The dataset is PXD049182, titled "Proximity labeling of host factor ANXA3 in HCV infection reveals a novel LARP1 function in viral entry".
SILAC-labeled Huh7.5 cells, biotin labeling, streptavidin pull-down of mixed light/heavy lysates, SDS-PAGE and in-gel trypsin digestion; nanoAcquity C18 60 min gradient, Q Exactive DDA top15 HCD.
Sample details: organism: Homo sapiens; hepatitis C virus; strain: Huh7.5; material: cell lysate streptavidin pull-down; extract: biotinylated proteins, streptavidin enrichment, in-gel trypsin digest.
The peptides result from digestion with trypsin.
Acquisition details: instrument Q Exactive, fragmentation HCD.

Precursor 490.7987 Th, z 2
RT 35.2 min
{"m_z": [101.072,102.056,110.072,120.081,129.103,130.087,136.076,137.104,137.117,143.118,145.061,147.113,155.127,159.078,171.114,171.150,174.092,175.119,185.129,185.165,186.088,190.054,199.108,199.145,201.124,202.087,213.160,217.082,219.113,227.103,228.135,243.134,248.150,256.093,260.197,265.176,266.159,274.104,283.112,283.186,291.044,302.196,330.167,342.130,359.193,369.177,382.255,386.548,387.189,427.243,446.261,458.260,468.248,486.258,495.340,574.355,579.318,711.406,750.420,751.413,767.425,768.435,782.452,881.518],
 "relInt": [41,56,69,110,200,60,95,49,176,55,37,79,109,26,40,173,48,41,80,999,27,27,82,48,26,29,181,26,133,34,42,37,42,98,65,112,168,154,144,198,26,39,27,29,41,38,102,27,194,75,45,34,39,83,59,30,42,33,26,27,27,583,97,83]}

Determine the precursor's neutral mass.
Using (m/z − 1.00728) × 2, the mass is 979.583 Da.

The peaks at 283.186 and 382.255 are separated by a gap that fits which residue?
Delta = 99.069; match: valine (V) (residue mass 99.068).

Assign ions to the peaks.
  155.127 y(1) +K[Label:13C(6)15N(2)]
  283.186 y(2) +Q
  382.255 y(3) +V
  495.340 y(4) +L
  768.435 y(7) +GSE
  881.518 y(8) +I
  213.160 b(2) +VI
  486.258 b(5) +GSE
  137.117 y(1)-H2O
  265.176 y(2)-H2O
  266.159 y(2)-NH3
  750.420 y(7)-H2O
  751.413 y(7)-NH3
  468.248 b(5)-H2O
  185.165 a(2)
  458.260 a(5)
  143.118 internal IG-CO
  145.061 internal GS
  171.114 internal IG
  217.082 internal SE
  228.135 internal VQ
  243.134 internal EL
  256.093 internal GSE-H2O
  274.104 internal GSE
  330.167 internal SEL
  387.189 internal IGSE
  101.072 immonium Q
  102.056 immonium E

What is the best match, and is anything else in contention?
1) VIGSELVQK[Label:13C(6)15N(2)] - very strong, 99%

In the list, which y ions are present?
y1, y2, y3, y4, y7 and y8.